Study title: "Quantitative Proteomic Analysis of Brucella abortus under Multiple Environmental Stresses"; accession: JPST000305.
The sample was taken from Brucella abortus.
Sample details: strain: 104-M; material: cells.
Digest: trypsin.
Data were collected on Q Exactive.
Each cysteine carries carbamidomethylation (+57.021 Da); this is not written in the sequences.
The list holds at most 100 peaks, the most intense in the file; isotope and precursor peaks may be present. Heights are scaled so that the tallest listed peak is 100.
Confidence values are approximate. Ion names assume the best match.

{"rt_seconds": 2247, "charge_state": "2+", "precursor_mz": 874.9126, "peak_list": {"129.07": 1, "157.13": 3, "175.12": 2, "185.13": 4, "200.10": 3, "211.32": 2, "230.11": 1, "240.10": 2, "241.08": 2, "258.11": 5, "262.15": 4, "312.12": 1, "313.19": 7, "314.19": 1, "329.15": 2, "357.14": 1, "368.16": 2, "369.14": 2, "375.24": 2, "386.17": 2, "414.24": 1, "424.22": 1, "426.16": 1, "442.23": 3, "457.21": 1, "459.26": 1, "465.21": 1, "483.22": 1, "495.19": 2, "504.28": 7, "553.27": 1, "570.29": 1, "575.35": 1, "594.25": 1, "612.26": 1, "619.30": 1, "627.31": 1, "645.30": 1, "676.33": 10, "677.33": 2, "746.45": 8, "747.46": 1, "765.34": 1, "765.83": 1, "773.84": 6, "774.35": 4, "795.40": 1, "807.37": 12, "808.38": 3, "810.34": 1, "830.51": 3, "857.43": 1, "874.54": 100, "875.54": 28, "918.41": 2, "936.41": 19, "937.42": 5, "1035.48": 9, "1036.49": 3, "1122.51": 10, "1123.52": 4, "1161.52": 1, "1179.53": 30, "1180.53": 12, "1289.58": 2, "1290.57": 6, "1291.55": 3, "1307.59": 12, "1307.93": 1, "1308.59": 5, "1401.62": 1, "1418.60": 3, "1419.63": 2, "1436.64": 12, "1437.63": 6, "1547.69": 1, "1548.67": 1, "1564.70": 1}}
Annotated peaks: 175.12 [y1] | 262.15 [y2] | 375.24 [y3] | 504.28 [y4] | 619.30 [y5] | 676.33 [y6] | 807.37 [y7] | 936.41 [y8] | 1035.48 [y9] | 1122.51 [y10] | 1179.53 [y11] | 1307.59 [y12] | 1436.64 [y13] | 1564.70 [y14] | 185.13 [b2] | 313.19 [b3] | 442.23 [b4] | 570.29 [b5] | 627.31 [b6] | 918.41 [y8-H2O] | 1161.52 [y11-H2O] | 1289.58 [y12-H2O] | 1290.57 [y12-NH3] | 645.30 [y12-H2O++] | 773.84 [y14-H2O++] | 424.22 [b4-H2O] | 553.27 [b5-NH3] | 795.40 [b8-H2O] | 157.13 [a2] | 414.24 [a4] | 200.10 [AQ internal] | 230.11 [QE-CO internal] | 240.10 [QE-H2O internal] | 258.11 [QE internal] | 329.15 [AQE internal] | 368.16 [QEQ-H2O internal] | 386.17 [QEQ internal] | 457.21 [AQEQ internal] | 314.19 [b3 13C] | 677.33 [y6 13C] | 774.35 [y14-H2O++ 13C] | 937.42 [y8 13C] | 1036.49 [y9 13C] | 1123.52 [y10 13C] | 1180.53 [y11 13C] | 1308.59 [y12 13C] | 1437.63 [y13 13C]
Assignment: LAQEQGSVEMGDEISR
Confidence: firm
Monoisotopic mass: 1747.8047 Da
Precursor mass error: +3.4 ppm
Backbone bonds with an ion: 14 of 15
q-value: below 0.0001
Source protein: Acetyl-coenzyme A carboxylase carboxyl transferase subunit alpha (accA, Q57AM5)
Order taken from the database: L1-A2